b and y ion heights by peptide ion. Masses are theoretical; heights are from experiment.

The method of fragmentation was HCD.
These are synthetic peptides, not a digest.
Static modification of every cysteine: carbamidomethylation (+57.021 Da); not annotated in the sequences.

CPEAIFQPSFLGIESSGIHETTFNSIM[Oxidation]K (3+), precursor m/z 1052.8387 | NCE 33
[147.113,430] "y1",
[294.148,1000] "y2",
[407.232,187] "y3",
[494.264,243] "y4",
[608.307,243] "y5",
[697.343,111] "y12 2+",
[755.376,280] "y6",
[856.423,195] "y7",
[957.471,264] "y8",
[1086.514,277] "y9",
[1223.573,547] "y10",
[1393.678,258] "y12"

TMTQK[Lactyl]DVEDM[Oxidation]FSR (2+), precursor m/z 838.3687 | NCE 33
[175.119,1000] "y1",
[233.095,323] "b2",
[262.151,134] "y2",
[334.143,118] "b3",
[409.219,98] "y3",
[556.255,135] "y4",
[671.282,245] "y5",
[800.324,390] "y6",
[899.393,169] "y7",
[1014.420,522] "y8",
[1214.536,460] "y9"

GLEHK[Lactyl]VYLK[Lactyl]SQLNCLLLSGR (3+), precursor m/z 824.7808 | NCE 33
[171.113,79] "b2",
[175.119,397] "y1",
[232.140,346] "y2",
[300.155,94] "b3",
[319.169,819] "b5 2+",
[319.172,819] "y3",
[432.257,886] "y4",
[545.341,715] "y5",
[606.835,101] "b9 2+",
[637.330,504] "b5",
[658.425,461] "y6",
[736.399,924] "b6",
[899.462,752] "b7",
[1012.546,1000] "b8",
[1212.662,413] "b9"

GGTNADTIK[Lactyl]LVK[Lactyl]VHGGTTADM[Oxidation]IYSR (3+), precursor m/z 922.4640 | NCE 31
[115.050,93] "b2",
[175.119,302] "y1",
[216.098,389] "b3",
[262.151,110] "y2",
[330.141,169] "b4",
[400.684,12] "y6 2+",
[401.178,372] "b5",
[425.214,151] "y3",
[516.205,146] "b6",
[522.272,27] "b10 2+",
[538.298,25] "y4",
[617.253,126] "b7",
[662.801,356] "y12 2+",
[685.334,230] "y5",
[712.335,341] "y13 2+",
[730.337,75] "b8",
[800.361,61] "y6",
[812.393,576] "y14 2+",
[846.949,14] "b16 2+",
[861.928,317] "y15 2+",
[871.398,43] "y7",
[918.470,426] "y16 2+",
[930.453,62] "b9",
[972.445,71] "y8",
[983.516,3] "b19 2+",
[1018.528,1000] "y17 2+",
[1073.493,60] "y9",
[1075.070,488] "y18 2+",
[1125.594,437] "y19 2+",
[1130.515,107] "y10",
[1142.605,56] "b11",
[1171.089,27] "b22 2+",
[1183.107,705] "y20 2+",
[1187.536,638] "y11",
[1218.626,148] "y21 2+",
[1252.620,6] "b23 2+",
[1275.647,16] "y22 2+",
[1324.595,565] "y12",
[1342.721,7] "b12",
[1423.663,175] "y13",
[1623.780,106] "y14",
[1722.848,26] "y15",
[1835.932,13] "y16"

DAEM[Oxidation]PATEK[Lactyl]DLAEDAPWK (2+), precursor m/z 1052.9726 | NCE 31
[147.113,111] "y1",
[187.071,198] "b2",
[316.114,1000] "b3",
[333.192,62] "y2",
[430.245,457] "y3",
[463.149,552] "b4",
[501.282,302] "y4",
[560.202,41] "b5",
[616.309,107] "y5",
[622.812,16] "y10 2+",
[631.239,163] "b6",
[687.333,29] "y11 2+",
[732.287,58] "b7",
[745.352,161] "y6",
[816.389,235] "y7",
[821.902,470] "y14 2+",
[861.329,72] "b8",
[895.419,155] "y15 2+",
[929.473,94] "y8",
[959.941,3] "y16 2+",
[1044.500,204] "y9",
[1061.446,21] "b9",
[1244.616,174] "y10",
[1289.557,25] "b11",
[1360.594,22] "b12",
[1373.658,159] "y11",
[1474.706,292] "y12",
[1489.636,12] "b13",
[1545.743,42] "y13",
[1604.663,17] "b14",
[1642.796,576] "y14",
[1918.874,3] "y16"

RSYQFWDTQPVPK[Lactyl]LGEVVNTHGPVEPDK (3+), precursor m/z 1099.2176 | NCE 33
[147.113,283] "y1",
[359.193,537] "y3",
[535.262,301] "b4",
[542.746,125] "b8 2+",
[682.331,512] "b5",
[684.356,110] "y6",
[741.378,451] "y7",
[868.410,220] "b6",
[878.437,241] "y8",
[944.494,102] "y17 2+",
[983.437,718] "b7",
[1084.485,289] "b8",
[1093.527,144] "y10",
[1192.596,169] "y11",
[1212.543,1000] "b9",
[1408.664,555] "b11",
[1477.728,231] "y14",
[1590.812,174] "y15",
[1887.981,224] "y17"

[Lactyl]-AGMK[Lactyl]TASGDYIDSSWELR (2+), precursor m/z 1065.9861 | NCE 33
[175.119,1000] "y1",
[201.087,213] "b2",
[288.203,337] "y2",
[777.389,287] "y6",
[1340.612,408] "y11",
[1427.644,496] "y12",
[1498.681,366] "y13",
[1599.729,267] "y14"